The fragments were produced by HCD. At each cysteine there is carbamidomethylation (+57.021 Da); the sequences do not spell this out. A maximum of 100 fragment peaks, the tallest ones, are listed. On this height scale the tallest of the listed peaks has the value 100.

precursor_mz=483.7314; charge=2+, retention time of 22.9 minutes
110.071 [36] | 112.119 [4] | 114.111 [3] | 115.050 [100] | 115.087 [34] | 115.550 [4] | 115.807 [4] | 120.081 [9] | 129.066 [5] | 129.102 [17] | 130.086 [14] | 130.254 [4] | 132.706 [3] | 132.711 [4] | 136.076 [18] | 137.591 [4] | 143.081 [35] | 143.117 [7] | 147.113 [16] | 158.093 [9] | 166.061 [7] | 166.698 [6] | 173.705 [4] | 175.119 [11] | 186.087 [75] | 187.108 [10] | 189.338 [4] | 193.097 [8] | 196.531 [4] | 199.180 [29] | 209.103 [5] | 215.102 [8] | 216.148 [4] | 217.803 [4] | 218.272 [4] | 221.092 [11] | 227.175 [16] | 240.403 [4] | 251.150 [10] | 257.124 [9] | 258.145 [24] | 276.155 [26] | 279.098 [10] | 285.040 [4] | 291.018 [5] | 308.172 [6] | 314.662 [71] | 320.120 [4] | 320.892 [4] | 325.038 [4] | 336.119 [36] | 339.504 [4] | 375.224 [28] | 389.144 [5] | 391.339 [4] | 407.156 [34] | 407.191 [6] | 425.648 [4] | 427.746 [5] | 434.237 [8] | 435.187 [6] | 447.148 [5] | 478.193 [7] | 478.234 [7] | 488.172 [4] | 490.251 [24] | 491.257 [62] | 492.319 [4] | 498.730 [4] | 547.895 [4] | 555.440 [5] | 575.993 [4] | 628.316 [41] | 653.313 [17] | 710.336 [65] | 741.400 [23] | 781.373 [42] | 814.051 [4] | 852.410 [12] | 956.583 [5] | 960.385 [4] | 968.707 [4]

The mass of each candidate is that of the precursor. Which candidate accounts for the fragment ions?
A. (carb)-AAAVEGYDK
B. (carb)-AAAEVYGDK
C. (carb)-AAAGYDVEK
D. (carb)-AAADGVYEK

Answer: C
The matched b and y ions number 7 for A, 7 for B, 11 for C and 8 for D.

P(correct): 99%
Peak assignments: 115.05 -> b1; 129.10 -> y1-H2O; 130.09 -> y1-NH3; 136.08 -> imm Y; 147.11 -> y1; 158.09 -> a2; 186.09 -> b2; 257.12 -> b3; 258.15 -> y2-H2O; 276.16 -> y2; 336.12 -> int GYD; 375.22 -> y3; 407.16 -> int AGYD; 435.19 -> int GYDV; 490.25 -> y4; 653.31 -> y5; 710.34 -> y6; 781.37 -> y7; 852.41 -> y8